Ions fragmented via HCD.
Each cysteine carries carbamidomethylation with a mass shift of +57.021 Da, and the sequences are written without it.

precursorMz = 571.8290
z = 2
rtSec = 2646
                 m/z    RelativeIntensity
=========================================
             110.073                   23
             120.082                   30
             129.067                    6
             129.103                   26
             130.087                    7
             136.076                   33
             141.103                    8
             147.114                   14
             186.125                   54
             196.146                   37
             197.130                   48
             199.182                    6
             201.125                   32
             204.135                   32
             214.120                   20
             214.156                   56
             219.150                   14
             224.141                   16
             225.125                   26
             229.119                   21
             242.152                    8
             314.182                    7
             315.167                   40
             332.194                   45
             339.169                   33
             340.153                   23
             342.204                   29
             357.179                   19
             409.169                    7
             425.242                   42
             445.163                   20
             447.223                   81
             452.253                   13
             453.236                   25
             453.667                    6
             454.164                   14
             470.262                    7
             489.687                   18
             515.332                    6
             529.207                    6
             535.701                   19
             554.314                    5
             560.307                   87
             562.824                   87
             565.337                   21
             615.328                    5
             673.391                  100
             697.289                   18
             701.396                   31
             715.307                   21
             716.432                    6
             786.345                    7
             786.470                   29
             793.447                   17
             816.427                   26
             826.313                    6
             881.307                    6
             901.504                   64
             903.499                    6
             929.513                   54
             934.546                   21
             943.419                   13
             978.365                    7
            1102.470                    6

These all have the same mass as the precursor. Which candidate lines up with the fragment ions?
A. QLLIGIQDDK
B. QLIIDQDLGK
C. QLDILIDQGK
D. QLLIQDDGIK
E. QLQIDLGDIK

Option C. Looking at matched b and y ions, we get 3 for A, 5 for B, 11 for C, 3 for D and 3 for E.

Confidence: 99%
Fragment assignments:
129.103: y1-18
130.087: y1-17
147.114: y1
186.125: y2-18
201.125: internal LD-28
204.135: y2
214.156: a2
224.141: b2-18
225.125: b2-17
229.119: internal LD
242.152: b2
314.182: y3-18
315.167: y3-17
332.194: y3
339.169: b3-18
340.153: b3-17
342.204: internal LDI
357.179: b3
447.223: y4
452.253: b4-18
453.236: b4-17
470.262: b4
560.307: y5
562.824: precursor-18^2+
565.337: b5-18
673.391: y6
786.470: y7
793.447: b7-18
901.504: y8